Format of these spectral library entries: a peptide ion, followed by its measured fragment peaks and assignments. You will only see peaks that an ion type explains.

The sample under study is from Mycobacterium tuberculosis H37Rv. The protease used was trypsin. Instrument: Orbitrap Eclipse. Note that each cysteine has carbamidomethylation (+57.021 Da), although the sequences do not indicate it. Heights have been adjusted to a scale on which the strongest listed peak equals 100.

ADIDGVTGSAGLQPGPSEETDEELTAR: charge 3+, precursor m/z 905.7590
  127.087 16 [internal PG-28]
  129.102 9 [internal GV-28]
  155.082 24 [internal PG]
  157.098 14 [internal GV]
  175.119 40 [y1]
  226.119 12 [internal QP]
  246.157 18 [y2]
  272.126 13 [internal DGV]
  347.205 26 [y3]
  460.288 31 [y4]
  589.330 27 [y5]
  688.815 41 [y12^2]
  717.332 15 [y13^2]
  718.373 58 [y6]
  756.854 13 [y14-18^2]
  765.853 100 [y14^2]
  820.861 14 [y15-18^2]
  821.375 17 [y15-17^2]
  833.399 26 [y7]
  934.454 70 [y8]
  1045.482 15 [y9-18]
  1063.492 88 [y9]
  1192.536 33 [y10]
  1279.575 45 [y11]
  1376.610 36 [y12]
  1433.648 31 [y13]
  1530.700 47 [y14]
Match confidence: 0.99

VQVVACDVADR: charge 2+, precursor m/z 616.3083
  171.114 7 [internal VA]
  175.119 39 [y1]
  200.139 11 [a2]
  211.108 21 [b2-17]
  228.134 75 [b2]
  327.204 27 [b3]
  460.254 16 [y4]
  557.770 9 [y10-18^2]
  575.286 8 [y5]
  735.309 25 [y6]
  806.349 73 [y7]
  905.417 76 [y8]
  1004.484 100 [y9]
  1115.521 7 [y10-17]
Match confidence: 0.99

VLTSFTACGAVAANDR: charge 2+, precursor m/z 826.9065
  175.119 59 [y1]
  185.165 14 [a2]
  213.160 12 [b2]
  475.228 26 [y4]
  546.264 100 [y5]
  645.325 11 [y6]
  661.292 63 [y13-18^2]
  773.389 33 [y8]
  933.422 45 [y9]
  1004.454 43 [y10]
  1105.504 52 [y11]
  1252.581 23 [y12]
  1339.621 11 [y13]
  1440.646 11 [y14]
Match confidence: 0.99

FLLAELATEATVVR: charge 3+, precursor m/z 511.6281
  120.081 59 [immonium F]
  157.134 14 [internal LA-28]
  173.093 7 [internal AT]
  175.119 27 [y1]
  185.129 17 [internal LA]
  201.087 13 [internal AE]
  201.124 9 [internal TV]
  203.103 13 [internal TE-28]
  231.098 12 [internal TE]
  233.165 61 [a2]
  257.162 9 [y2-17]
  261.160 29 [b2]
  274.188 21 [y2]
  314.172 36 [internal LAE]
  373.257 23 [y3]
  374.247 13 [b3]
  414.735 8 [y8-18^2]
  415.229 7 [y8-17^2]
  427.256 8 [internal LLAE]
  445.282 7 [b4]
  474.305 59 [y4]
  545.342 100 [y5]
  574.325 17 [b5]
  656.373 13 [y6-18]
  674.384 53 [y6]
  687.407 10 [b6]
  757.420 10 [y7-18]
  775.430 51 [y7]
  828.458 32 [y8-18]
  846.466 22 [y8]
  941.540 15 [y9-18]
  1070.581 7 [y10-18]
Match confidence: 0.99